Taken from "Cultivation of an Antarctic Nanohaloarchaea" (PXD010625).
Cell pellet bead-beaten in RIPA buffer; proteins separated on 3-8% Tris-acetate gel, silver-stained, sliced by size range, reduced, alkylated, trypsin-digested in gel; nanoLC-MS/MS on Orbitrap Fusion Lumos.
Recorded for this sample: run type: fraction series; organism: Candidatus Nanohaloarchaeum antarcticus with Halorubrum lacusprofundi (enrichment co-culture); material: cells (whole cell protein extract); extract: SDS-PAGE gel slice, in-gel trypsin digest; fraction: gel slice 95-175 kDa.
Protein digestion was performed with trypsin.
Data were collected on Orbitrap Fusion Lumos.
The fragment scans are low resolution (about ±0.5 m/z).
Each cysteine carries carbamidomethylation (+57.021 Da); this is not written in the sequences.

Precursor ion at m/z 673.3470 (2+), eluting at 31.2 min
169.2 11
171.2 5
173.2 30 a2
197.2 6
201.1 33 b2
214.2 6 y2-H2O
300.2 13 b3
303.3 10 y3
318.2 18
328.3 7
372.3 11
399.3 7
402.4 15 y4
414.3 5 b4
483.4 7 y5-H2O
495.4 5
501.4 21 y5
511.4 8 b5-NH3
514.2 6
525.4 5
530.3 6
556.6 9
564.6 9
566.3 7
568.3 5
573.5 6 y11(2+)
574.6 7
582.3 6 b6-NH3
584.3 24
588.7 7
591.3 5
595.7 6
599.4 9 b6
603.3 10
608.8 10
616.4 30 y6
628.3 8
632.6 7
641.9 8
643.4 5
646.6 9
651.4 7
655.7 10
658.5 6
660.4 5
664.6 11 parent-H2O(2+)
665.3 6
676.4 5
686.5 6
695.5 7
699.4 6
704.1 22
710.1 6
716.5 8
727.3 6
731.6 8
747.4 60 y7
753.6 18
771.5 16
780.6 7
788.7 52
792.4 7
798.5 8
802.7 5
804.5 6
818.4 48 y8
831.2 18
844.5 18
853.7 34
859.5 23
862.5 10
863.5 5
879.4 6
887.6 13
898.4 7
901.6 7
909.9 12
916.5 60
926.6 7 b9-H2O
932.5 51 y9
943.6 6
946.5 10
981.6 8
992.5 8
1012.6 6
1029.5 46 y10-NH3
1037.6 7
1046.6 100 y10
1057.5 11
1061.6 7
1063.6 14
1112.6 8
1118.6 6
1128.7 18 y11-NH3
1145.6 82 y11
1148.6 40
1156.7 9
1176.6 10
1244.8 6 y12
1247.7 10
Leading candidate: TVVNNAMDVVAGR [99%]
Modified residues: none | Elemental formula: C55H96N18O19S | Theoretical neutral mass: 1344.6820 Da | Precursor error: -1.9 ppm | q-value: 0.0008 | Neutral mass: 1344.679 Da | Residues whose order the peaks leave open: A11-R13